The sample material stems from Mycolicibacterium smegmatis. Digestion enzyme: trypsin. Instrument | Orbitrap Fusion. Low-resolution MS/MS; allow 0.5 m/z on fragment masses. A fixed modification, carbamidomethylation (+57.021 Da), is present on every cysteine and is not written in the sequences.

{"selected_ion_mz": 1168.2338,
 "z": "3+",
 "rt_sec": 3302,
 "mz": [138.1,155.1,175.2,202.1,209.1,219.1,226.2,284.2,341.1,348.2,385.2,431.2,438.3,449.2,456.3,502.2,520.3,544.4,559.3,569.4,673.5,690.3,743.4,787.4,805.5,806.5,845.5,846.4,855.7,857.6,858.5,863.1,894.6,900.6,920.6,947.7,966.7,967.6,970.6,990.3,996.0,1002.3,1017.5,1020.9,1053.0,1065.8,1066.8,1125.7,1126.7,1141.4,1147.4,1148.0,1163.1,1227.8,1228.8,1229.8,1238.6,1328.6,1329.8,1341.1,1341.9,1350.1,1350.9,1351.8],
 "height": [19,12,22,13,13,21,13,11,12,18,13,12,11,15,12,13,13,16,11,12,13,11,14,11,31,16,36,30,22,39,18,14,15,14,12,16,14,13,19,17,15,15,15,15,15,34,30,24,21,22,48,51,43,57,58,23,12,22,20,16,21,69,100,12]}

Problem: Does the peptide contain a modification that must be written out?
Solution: Yes, the peptide bears oxidation on M2.

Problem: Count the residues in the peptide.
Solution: Its length is 34 residues.

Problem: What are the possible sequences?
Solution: AM(+15.99)ETAGLDPKDIDHVNAHATATPIGDTAEANALR
Assignment confidence: 99%

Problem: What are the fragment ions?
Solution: 1350.1 y26++, 1227.8 y12+, 845.5 y8+, 1065.8 y21++, 805.5 b15++ or b8+, 175.2 y1+, 219.1 b2+, 348.2 b3+, 544.4 y5+, 947.7 y19++, 1002.3 b19++, 449.2 b4+, 1017.5 y10+, 966.7 b18++, 673.5 y6+, 520.3 b5+, 502.2 b5-H2O+, 456.3 y4-NH3+, 431.2 b4-H2O+, 690.3 b7+, 559.3 b6-H2O+, 787.4 b8-H2O+